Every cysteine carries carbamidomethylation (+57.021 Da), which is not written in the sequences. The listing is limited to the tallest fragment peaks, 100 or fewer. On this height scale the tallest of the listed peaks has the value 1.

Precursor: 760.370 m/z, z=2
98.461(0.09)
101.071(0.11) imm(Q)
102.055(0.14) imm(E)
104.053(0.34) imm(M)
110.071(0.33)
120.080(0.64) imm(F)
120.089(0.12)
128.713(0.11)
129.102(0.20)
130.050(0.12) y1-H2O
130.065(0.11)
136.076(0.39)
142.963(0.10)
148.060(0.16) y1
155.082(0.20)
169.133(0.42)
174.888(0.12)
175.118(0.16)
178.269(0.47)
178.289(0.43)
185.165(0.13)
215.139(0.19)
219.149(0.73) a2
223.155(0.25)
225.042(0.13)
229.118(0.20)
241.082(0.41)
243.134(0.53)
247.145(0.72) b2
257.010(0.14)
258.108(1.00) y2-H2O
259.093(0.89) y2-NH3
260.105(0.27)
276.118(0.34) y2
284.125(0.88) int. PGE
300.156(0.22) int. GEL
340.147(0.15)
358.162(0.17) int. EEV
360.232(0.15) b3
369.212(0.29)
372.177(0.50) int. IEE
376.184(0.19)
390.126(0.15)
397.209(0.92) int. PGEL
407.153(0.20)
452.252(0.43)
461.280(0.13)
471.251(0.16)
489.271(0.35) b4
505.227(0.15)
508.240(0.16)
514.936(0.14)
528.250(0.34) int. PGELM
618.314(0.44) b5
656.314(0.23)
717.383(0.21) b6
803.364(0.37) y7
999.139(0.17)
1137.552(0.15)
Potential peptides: {"FVIEEVPGELMQE": 0.99}
PTMs: none | Theoretical neutral mass: 1518.7276 Da | Explained intensity: 54% | Backbone bonds with an ion: 7 of 12 | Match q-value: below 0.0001 | Peptide ends: one end was not made by the enzyme

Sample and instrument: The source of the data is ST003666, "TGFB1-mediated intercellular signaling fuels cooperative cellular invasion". The analysed material came from Homo sapiens. Experimental condition: material: conditioned medium; strain: follower subpopulation. The proteins were cleaved with trypsin. Peptides were fragmented with HCD and the spectra were recorded on Thermo Orbitrap Fusion Lumos Tribrid.